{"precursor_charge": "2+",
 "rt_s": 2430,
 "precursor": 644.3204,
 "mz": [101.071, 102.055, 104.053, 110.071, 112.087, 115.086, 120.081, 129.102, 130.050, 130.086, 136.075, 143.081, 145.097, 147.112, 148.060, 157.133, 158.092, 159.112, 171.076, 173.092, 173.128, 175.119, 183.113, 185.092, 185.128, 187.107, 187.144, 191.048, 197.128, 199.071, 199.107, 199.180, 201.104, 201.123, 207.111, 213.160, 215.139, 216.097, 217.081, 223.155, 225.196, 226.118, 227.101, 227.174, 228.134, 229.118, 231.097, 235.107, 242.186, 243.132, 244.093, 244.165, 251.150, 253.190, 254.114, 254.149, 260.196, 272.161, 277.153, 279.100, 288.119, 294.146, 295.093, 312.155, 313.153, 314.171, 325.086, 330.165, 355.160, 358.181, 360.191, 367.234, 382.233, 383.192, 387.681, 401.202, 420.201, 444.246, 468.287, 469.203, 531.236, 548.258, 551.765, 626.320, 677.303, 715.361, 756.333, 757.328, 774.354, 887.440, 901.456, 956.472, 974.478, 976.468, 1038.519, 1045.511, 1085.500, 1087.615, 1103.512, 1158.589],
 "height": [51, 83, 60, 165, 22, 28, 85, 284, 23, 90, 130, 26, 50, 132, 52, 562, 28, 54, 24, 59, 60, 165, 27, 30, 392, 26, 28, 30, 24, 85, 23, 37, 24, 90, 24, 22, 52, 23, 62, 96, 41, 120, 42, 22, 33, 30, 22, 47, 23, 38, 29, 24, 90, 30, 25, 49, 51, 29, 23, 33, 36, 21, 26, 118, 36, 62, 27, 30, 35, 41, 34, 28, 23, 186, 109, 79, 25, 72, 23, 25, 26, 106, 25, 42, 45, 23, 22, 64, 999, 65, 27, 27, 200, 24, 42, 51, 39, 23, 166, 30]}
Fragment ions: {"175.12": "y(1)+ +R", "420.20": "y(3)+ +NM", "548.26": "y(4)+ +Q", "677.30": "y(5)+ +E", "774.35": "y(6)+ +P", "387.68": "y(6)++", "887.44": "y(7)+ +L", "974.48": "y(8)+ +S", "1103.51": "y(9)+ +E", "185.13": "b(2)+ +AI", "314.17": "b(3)+ +E", "401.20": "b(4)+ +S", "158.09": "y(1)-NH3+", "531.24": "y(4)-NH3+", "757.33": "y(6)-NH3+", "1085.50": "y(9)-H2O+", "383.19": "b(4)-H2O+", "157.13": "a(2)+", "173.13": "internal SL-CO", "183.11": "internal SL-H2O", "199.07": "internal ES-H2O", "199.11": "internal PE-CO", "201.12": "internal SL", "215.14": "internal IE-CO", "217.08": "internal ES", "227.10": "internal PE", "243.13": "internal IE", "312.16": "internal IES-H2O", "330.17": "internal IES", "355.16": "internal PEQ", "469.20": "internal PEQN", "101.07": "imm. Q", "102.06": "imm. E", "104.05": "imm. M", "112.09": "imm. R-NH3"}
Sequence: AIESLPEQNMR
Conf.: very strong, 99%
Modifications: none
Mass error: -2.0 ppm
Intensity explained: 59%
Source protein: Pre-mRNA-splicing factor syf1 homolog (fand, A1Z9G2)
Neutral mass: 1286.626 Da
Residues whose order the peaks leave open: A1-I2, N9-M10

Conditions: The material is from Drosophila melanogaster. Protein digestion was performed with trypsin. Fragment spectra were generated by HCD and measured on Q Exactive.